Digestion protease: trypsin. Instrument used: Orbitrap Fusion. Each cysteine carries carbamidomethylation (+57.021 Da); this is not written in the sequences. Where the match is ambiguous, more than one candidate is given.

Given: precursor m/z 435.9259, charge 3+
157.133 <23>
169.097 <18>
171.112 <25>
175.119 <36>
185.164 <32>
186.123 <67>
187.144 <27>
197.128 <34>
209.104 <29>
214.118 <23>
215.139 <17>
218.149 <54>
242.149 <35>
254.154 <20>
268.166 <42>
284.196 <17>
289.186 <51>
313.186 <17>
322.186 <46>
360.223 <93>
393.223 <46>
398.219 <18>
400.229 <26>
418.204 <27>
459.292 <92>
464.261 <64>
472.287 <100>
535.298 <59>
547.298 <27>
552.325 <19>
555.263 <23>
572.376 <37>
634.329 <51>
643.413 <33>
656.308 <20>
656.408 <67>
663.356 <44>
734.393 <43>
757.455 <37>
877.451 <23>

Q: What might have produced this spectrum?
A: AIHAAAQALVAAAK (prob. 99%)

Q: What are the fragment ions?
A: 157.133 a2 | 171.112 internal-VA | 209.104 internal-HA | 214.118 internal-AAA | 218.149 y2 | 242.149 internal-VAA | 284.196 internal-ALV | 289.186 y3 | 313.186 internal-QAL | 322.186 b3 | 360.223 y4 | 393.223 b4 | 459.292 y5 | 464.261 b5 | 535.298 b6 | 572.376 y6 | 643.413 y7 | 663.356 b7 | 734.393 b8

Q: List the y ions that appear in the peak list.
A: y2, y3, y4, y5, y6 and y7.